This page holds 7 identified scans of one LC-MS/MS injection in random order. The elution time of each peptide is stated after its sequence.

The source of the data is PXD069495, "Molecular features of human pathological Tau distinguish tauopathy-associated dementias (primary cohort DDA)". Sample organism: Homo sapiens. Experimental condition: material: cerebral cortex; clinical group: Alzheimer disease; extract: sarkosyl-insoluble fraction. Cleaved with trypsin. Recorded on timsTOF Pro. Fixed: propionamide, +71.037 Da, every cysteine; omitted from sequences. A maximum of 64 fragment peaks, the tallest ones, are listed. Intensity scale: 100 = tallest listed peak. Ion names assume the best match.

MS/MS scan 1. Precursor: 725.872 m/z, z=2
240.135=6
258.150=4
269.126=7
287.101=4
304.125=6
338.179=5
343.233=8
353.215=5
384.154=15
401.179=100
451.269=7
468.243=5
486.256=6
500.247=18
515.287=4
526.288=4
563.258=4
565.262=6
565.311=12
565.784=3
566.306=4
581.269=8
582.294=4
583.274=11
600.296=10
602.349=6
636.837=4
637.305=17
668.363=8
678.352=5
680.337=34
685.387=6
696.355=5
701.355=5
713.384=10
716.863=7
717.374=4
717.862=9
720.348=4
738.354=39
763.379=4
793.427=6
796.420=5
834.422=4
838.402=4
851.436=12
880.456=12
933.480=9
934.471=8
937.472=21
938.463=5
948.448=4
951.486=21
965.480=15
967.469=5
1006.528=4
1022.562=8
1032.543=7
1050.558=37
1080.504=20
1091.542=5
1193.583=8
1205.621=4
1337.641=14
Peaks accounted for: y4 at 304.13 | y5 at 401.18 | y6 at 500.25 | y7 at 637.31 | y8 at 738.35 | y9 at 851.44 | y10 at 965.48 | y11 at 1080.50 | y12 at 1193.58 | y14 at 1337.64 | b5 at 486.26 | b6 at 600.30 | b7 at 713.38 | b9 at 951.49 | b10 at 1050.56 | y4-NH3 at 287.10 | y5-NH3 at 384.15 | y8-H2O at 720.35 | y10-NH3 at 948.45 | b3-H2O at 240.14 | b4-H2O at 353.22 | b5-H2O at 468.24 | b6-H2O at 582.29 | b6-NH3 at 583.27 | b7-NH3 at 696.36 | b8-H2O at 796.42 | b9-H2O at 933.48 | b9-NH3 at 934.47 | b10-H2O at 1032.54 | b11-H2O 2+ at 565.31 | a7 at 685.39 | a10 at 1022.56 | p-H2O 2+ at 716.86 | internal PGGG at 269.13 | internal ITHV at 451.27
Suggested sequence: IGSLDNITHVPGGGN
ID confidence: near certain
RT: 52.4 min

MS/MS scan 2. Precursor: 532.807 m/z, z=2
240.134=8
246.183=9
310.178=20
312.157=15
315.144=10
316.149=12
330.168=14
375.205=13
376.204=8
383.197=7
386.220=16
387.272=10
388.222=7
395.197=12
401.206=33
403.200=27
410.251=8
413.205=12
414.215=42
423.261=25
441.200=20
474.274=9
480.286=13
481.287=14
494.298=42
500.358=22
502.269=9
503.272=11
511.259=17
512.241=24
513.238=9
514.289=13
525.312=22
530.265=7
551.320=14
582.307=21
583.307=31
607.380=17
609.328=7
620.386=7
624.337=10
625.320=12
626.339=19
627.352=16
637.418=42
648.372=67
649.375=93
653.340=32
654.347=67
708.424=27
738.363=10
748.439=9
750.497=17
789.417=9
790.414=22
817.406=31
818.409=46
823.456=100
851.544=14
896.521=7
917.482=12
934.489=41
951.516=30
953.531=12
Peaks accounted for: y2 at 310.18 | y3 at 423.26 | y4 at 494.30 | y5 at 607.38 | y6 at 708.42 | y7 at 823.46 | y8 at 951.52 | y8-NH3 at 934.49 | b4-NH3 at 441.20 | b6-H2O at 624.34 | b6-NH3 at 625.32 | internal DTL-H2O at 312.16 | internal DTL at 330.17 | internal DTLA at 401.21
Suggested sequence: LQDTLALYK
ID confidence: near certain
RT: 46.6 min

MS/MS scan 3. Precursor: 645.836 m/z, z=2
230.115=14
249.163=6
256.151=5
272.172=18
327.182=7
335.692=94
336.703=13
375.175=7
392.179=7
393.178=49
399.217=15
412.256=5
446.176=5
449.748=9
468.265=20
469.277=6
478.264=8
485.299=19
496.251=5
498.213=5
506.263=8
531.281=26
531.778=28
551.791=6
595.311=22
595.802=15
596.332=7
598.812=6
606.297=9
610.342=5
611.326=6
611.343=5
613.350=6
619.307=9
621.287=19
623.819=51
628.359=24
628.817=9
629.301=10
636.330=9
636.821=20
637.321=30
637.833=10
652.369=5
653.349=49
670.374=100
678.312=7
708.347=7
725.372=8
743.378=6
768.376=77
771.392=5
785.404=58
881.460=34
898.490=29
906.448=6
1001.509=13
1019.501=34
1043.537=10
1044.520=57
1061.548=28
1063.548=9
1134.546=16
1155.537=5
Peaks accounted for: y2 at 272.17 | y4 at 485.30 | y5 at 613.35 | y6 at 670.37 | y6 2+ at 335.69 | y7 at 785.40 | y8 at 898.49 | y8 2+ at 449.75 | y9 at 1061.55 | y9 2+ at 531.28 | y10 2+ at 595.31 | b2 at 230.12 | b3 at 393.18 | b4 at 506.26 | b5 at 621.29 | b6 at 678.31 | b9 at 1019.50 | y4-NH3 at 468.27 | y5-NH3 at 596.33 | y6-NH3 at 653.35 | y6-NH3 2+ at 327.18 | y7-NH3 at 768.38 | y8-NH3 at 881.46 | y9-H2O at 1043.54 | y9-NH3 at 1044.52 | a4 at 478.26 | p-H2O 2+ at 636.82 | p-NH3 2+ at 637.32 | y9 2+ isotope at 531.78
Suggested sequence: TQYIDGQGRPR
ID confidence: near certain
RT: 13.8 min

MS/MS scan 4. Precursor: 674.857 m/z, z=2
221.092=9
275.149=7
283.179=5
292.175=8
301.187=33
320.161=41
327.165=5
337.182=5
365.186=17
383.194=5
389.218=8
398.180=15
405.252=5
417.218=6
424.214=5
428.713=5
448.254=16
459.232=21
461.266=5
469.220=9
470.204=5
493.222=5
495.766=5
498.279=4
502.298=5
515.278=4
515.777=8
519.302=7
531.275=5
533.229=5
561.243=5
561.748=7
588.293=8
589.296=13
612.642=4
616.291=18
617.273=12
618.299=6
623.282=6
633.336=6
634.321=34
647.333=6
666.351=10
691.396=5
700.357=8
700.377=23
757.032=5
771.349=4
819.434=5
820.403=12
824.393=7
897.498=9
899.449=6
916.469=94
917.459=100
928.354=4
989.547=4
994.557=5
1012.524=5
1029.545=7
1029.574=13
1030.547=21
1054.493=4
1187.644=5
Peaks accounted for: y3 at 301.19 | y4 at 448.25 | y6 at 633.34 | y8 at 916.47 | y9 at 1029.55 | y9 2+ at 515.28 | b2 at 221.09 | b3 at 320.16 | y3-H2O at 283.18 | y8-NH3 at 899.45 | y9-NH3 at 1012.52 | internal PWN at 398.18 | internal PWNA at 469.22 | internal PWNAF at 616.29
Suggested sequence: YGVLPWNAFPGK
ID confidence: near certain
RT: 85.1 min

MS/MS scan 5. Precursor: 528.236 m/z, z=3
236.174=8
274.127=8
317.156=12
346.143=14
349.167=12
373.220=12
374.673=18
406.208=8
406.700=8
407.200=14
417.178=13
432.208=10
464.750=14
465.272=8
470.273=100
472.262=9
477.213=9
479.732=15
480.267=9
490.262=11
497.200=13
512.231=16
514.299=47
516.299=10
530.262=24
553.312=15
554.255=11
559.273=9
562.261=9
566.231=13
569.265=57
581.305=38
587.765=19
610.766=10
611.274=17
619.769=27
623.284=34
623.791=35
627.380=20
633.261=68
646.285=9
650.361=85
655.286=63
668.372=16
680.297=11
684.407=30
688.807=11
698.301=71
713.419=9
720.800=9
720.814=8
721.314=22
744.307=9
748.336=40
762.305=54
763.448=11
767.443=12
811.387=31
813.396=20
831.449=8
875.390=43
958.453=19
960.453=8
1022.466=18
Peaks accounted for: y2 at 349.17 | y4 at 633.26 | y5 at 762.31 | y6 at 875.39 | y7 at 1022.47 | y8 2+ at 562.26 | y9 2+ at 619.77 | y10 2+ at 655.29 | y11 2+ at 720.80 | b3 at 274.13 | y4-CH4SO at 569.27 | y6-CH4SO at 811.39 | y7-CH4SO at 958.45 | y9-H2O 2+ at 610.77 | y10-H2O 2+ at 646.29 | y11-CH4SO 2+ at 688.81
Suggested sequence: AAMADTFLEHM[Oxidation]CR
ID confidence: very likely
RT: 40.9 min

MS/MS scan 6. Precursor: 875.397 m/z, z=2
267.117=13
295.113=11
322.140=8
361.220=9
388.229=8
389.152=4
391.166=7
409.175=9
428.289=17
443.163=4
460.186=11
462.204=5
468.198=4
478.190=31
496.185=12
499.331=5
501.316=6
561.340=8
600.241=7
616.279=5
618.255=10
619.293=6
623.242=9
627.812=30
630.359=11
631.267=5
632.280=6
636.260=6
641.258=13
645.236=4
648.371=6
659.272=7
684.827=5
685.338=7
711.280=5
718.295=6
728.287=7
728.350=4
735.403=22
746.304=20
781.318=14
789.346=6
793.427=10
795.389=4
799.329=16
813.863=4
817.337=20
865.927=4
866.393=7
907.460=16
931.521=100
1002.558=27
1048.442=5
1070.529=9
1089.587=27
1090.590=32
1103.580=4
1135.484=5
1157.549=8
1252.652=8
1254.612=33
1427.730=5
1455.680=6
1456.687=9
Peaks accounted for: y3 at 388.23 | y4 at 501.32 | y5 at 630.36 | y6 at 793.43 | y7 at 907.46 | y8 at 1070.53 | y9 at 1157.55 | y10 at 1254.61 | y10 2+ at 627.81 | y11 2+ at 684.83 | y12 at 1455.68 | y12 2+ at 728.35 | b2 at 295.11 | b4 at 496.19 | y10-NH3 2+ at 619.29 | a2 at 267.12 | p-H2O 2+ at 866.39 | y12 isotope at 1456.69
Suggested sequence: YMSNPSYNYEIVNR
ID confidence: near certain
RT: 48.9 min

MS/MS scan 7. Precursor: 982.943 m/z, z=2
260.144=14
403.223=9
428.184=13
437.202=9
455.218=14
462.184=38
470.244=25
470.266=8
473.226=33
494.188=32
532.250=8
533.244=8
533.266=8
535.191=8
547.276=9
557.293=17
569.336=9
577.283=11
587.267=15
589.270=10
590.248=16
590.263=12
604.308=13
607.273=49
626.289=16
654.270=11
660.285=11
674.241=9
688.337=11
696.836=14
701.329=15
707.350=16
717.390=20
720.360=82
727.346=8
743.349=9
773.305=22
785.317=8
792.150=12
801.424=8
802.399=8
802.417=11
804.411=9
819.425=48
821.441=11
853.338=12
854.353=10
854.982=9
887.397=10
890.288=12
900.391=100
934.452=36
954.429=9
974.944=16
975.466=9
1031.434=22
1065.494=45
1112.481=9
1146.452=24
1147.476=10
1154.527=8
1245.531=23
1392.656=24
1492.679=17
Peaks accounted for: y4 at 473.23 | y5 at 587.27 | y8 at 900.39 | y9 at 1031.43 | y11 at 1245.53 | b4 at 494.19 | b5 at 607.27 | b6 at 720.36 | b7 at 819.43 | b8 at 934.45 | b9 at 1065.49 | y4-H2O at 455.22 | b5-NH3 at 590.25 | b7-NH3 at 802.40 | internal PTDNPE at 654.27
Suggested sequence: YSDQLIVDMPTDNPELD
ID confidence: near certain
RT: 84.6 min